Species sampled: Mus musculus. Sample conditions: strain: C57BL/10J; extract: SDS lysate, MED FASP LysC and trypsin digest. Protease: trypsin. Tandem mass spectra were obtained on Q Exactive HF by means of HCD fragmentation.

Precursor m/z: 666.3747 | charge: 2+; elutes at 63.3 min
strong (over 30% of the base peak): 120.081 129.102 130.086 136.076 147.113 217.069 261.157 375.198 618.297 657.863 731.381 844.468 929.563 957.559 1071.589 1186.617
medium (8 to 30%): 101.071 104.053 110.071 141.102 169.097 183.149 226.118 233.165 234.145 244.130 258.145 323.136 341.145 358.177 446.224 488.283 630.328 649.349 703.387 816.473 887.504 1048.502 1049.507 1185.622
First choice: REGFQLLLNNK, probability 99%
Modifications: none; Share of listed intensity explained: 64%; Cleavages seen: 6 of 10; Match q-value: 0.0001; Protein's organism: Mus musculus; Neutral mass: 1330.735 Da
Annotated peaks:
101.071,immonium Q
120.081,immonium F
129.102,y1-H2O+
130.086,y1-NH3+
147.113,y1+
244.130,y2-NH3+
261.157,y2+
358.177,y3-NH3+
375.198,y3+
488.283,y4+
618.297,b5+
657.863,p-NH3++
703.387,a6+
731.381,b6+
816.473,a7+
844.468,b7+
957.559,b8+
1071.589,b9+
1185.622,b10+